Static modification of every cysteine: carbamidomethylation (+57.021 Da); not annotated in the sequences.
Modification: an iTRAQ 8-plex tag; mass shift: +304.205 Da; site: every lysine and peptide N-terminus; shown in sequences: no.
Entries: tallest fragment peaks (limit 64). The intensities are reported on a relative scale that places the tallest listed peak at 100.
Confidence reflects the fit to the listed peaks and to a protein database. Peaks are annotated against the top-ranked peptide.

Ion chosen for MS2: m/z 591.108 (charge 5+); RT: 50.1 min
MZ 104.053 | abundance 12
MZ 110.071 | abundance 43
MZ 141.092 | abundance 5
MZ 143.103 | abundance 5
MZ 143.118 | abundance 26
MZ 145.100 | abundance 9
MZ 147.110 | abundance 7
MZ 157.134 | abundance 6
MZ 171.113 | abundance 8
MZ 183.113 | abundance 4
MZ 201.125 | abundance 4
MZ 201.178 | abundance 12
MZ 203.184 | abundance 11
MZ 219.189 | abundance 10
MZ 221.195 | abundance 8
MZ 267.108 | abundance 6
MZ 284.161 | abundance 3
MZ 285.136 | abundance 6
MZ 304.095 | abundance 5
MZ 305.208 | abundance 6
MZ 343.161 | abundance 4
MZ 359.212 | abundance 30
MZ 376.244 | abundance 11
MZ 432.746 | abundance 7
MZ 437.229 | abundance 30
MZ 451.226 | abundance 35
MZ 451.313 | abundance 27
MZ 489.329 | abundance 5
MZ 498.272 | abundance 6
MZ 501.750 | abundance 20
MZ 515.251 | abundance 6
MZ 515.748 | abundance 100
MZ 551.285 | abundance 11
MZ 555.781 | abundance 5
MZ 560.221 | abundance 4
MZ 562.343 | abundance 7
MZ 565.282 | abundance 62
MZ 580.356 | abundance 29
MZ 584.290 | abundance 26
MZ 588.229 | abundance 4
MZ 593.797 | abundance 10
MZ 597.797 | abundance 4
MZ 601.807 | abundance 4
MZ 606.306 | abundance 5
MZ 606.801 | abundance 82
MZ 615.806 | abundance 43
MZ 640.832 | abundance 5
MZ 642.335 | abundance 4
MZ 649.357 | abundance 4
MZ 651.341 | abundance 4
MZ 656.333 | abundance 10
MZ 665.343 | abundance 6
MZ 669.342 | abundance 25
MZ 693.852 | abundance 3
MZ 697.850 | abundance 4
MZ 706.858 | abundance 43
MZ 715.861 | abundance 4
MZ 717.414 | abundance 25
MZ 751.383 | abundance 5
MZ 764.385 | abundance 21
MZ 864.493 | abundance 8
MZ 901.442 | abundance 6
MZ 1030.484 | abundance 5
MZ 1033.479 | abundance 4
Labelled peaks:
- b6++, 515.75
- b8-H2O++, 606.80
- b7++, 565.28
- imm(H), 110.07
- b8++, 615.81
- b10-H2O++, 706.86
- b5++, 451.23
- y3++, 359.21
- y2+, 580.36
- y1+, 451.31
- y7++, 584.29
- int(IG-CO), 143.12
- y9++, 669.34
- y3+, 717.41
- b4+, 764.39
- imm(M), 104.05
- b1+, 376.24
- b9-H2O++, 656.33
- y4+, 864.49
- int(IG), 171.11
- y4++, 432.75
- y2-H2O+, 562.34
- int(FH), 285.14
- y5++, 498.27
- int(HE), 267.11
- b5+, 901.44
- b9++, 665.34
- y8++, 640.83
- b6+, 1030.48
- y6++, 555.78
- b2+, 489.33
- b11++, 751.38
- int(GDM), 304.10
- int(GIGD), 343.16
- b10++, 715.86
- b3+, 649.36
Assignment: ALCN[Deamidated]HEVTVTAIGIGDMFHEK (almost certain)
Modifications: deamidation on N4
Formula: C115[13C]14H207N33[15N]2O39S2
Intensity explained: 78%
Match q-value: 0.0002
Protein match: Collagen type VI alpha 2 chain (COL6A2, A0A8C2P5N3)
Position in protein: 819-839
Organism: Capra hircus
Stretches of unproven order: none

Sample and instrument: Organism(s): Capra hircus. Proteins were cut into peptides with trypsin. Spectra from Q Exactive HF.